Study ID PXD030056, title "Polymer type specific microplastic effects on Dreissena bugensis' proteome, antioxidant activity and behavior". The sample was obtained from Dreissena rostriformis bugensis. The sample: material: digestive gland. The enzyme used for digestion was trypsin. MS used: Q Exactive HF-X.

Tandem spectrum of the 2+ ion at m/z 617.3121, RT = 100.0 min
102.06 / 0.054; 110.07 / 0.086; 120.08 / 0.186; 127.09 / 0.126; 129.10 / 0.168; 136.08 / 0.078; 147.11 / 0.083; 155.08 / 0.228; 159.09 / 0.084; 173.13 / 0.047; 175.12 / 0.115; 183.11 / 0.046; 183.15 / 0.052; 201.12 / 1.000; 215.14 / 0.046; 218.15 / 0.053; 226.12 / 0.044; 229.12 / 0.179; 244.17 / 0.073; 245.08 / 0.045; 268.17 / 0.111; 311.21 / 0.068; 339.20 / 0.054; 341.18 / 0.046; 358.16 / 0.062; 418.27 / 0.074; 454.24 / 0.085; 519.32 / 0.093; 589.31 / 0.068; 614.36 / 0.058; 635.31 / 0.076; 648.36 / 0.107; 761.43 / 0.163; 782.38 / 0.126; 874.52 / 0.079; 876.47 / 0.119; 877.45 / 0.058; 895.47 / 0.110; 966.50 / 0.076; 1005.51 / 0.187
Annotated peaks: 147.11 y1 +K; 218.15 y2 +A; 418.27 y4 +SL; 519.32 y5 +T; 648.36 y6 +E; 761.43 y7 +L; 876.47 y8 +D; 1005.51 y9 +E; 229.12 b2 +DI; 358.16 b3 +E; 129.10 y1-H2O; 201.12 a2; 245.08 internal ED; 102.06 immonium E
Peptide candidates:
1) DIEDLETSLAK	99%
Mods: none
Elemental formula: C52H88N12O22
Error: -3.2 ppm
Intensity explained: 52%
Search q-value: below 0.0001
Order not fixed by the main ion series: D1-I2, S8-L9